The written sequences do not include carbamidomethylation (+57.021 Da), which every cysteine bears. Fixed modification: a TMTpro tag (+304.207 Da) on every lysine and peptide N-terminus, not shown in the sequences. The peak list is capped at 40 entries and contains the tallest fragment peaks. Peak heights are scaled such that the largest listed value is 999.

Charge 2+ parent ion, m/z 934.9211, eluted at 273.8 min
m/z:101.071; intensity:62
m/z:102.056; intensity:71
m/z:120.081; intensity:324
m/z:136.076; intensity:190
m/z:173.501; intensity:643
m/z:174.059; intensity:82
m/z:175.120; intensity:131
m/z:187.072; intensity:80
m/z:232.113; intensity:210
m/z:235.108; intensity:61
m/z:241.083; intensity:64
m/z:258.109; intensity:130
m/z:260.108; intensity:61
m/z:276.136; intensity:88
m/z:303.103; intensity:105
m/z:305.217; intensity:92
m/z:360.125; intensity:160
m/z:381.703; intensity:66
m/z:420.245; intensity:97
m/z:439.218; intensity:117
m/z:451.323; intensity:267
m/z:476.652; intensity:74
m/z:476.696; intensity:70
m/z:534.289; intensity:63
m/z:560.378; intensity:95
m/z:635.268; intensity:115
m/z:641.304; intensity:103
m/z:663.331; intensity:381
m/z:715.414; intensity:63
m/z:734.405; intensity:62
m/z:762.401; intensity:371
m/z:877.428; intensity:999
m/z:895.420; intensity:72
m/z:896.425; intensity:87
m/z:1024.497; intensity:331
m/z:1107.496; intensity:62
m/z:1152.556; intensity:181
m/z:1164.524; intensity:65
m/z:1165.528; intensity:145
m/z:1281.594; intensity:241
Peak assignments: b1 +D at 420.245; b2 +N at 534.289; b3 +E at 663.331; b4 +V at 762.401; b5 +D at 877.428; b6 +F at 1024.497; b7 +Q at 1152.556; b8 +E at 1281.594; a4 at 734.405; internal CV-CO at 232.113; internal QE at 258.109; internal CV at 260.108; internal FQ at 276.136; Q immonium at 101.071; E immonium at 102.056; F immonium at 120.081; Y immonium at 136.076; cleaved tag at 305.217
Suggested sequence: DNEVDFQEYCVF
ID confidence: 99%
Molecular formula: C77[13C]7H118N16[15N]2O28S
Error: +0.9 ppm
Share of listed intensity explained: 59%
Bond coverage: 8 of 11
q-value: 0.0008
Precursor neutral mass: 1867.828 Da
Cleavage: one end was not made by the enzyme

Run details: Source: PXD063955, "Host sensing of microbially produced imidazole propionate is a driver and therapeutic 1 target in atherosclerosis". Origin (species): Mus musculus. Enzymatic digestion was performed using trypsin. Spectra were recorded on Orbitrap Fusion using HCD fragmentation.